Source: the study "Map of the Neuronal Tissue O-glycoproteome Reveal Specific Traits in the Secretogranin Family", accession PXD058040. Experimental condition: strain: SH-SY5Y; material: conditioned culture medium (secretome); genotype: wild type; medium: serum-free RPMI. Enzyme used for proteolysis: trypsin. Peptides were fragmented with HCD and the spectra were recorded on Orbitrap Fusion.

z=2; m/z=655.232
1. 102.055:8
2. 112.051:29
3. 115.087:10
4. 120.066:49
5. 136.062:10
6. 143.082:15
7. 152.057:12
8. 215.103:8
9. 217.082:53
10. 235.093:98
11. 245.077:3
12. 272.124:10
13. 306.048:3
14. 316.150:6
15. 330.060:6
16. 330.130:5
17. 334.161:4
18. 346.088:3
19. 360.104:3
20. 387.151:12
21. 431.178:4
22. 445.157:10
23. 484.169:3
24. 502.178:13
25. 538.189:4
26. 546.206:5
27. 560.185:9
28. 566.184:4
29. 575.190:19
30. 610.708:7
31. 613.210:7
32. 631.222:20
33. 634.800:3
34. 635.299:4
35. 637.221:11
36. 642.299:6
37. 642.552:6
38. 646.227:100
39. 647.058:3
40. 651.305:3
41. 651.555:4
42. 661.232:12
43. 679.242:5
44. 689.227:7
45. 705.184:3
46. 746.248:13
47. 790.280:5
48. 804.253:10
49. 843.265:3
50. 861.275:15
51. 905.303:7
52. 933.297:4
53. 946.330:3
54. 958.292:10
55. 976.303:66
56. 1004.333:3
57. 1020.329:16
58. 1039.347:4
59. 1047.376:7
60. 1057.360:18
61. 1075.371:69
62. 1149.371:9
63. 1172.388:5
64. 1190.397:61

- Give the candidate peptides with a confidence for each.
  AAEDDEDDDVDT
Chance of being right: 0.99
Other possibilities: none found

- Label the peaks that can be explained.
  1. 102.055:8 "y1-H2O"
2. 112.051:29 "n/a"
3. 115.087:10 "a2"
4. 120.066:49 "y1"
5. 136.062:10 "n/a"
6. 143.082:15 "b2"
7. 152.057:12 "n/a"
8. 215.103:8 "internal-DV"
9. 217.082:53 "y2-H2O"
10. 235.093:98 "y2"
11. 245.077:3 "internal-ED"
12. 272.124:10 "b3"
13. 306.048:3 "n/a"
14. 316.150:6 "y3-H2O"
15. 330.060:6 "n/a"
16. 330.130:5 "internal-DDV"
17. 334.161:4 "y3"
18. 346.088:3 "internal-DDD"
19. 360.104:3 "internal-EDD"
20. 387.151:12 "b4"
21. 431.178:4 "y4-H2O"
22. 445.157:10 "internal-DDDV"
23. 484.169:3 "b5-H2O"
24. 502.178:13 "b5"
25. 538.189:4 "n/a"
26. 546.206:5 "y5-H2O"
27. 560.185:9 "n/a"
28. 566.184:4 "n/a"
29. 575.190:19 "n/a"
30. 610.708:7 "n/a"
31. 613.210:7 "b6-H2O"
32. 631.222:20 "b6"
33. 634.800:3 "n/a"
34. 635.299:4 "n/a"
35. 637.221:11 "n/a"
36. 642.299:6 "n/a"
37. 642.552:6 "n/a"
38. 646.227:100 "precursor-H2O++"
39. 647.058:3 "n/a"
40. 651.305:3 "n/a"
41. 651.555:4 "n/a"
42. 661.232:12 "y6-H2O"
43. 679.242:5 "y6"
44. 689.227:7 "n/a"
45. 705.184:3 "n/a"
46. 746.248:13 "b7"
47. 790.280:5 "y7-H2O"
48. 804.253:10 "n/a"
49. 843.265:3 "b8-H2O"
50. 861.275:15 "b8"
51. 905.303:7 "y8-H2O"
52. 933.297:4 "n/a"
53. 946.330:3 "n/a"
54. 958.292:10 "b9-H2O"
55. 976.303:66 "b9"
56. 1004.333:3 "n/a"
57. 1020.329:16 "y9-H2O"
58. 1039.347:4 "n/a"
59. 1047.376:7 "a10"
60. 1057.360:18 "b10-H2O"
61. 1075.371:69 "b10"
62. 1149.371:9 "y10-H2O"
63. 1172.388:5 "b11-H2O"
64. 1190.397:61 "b11"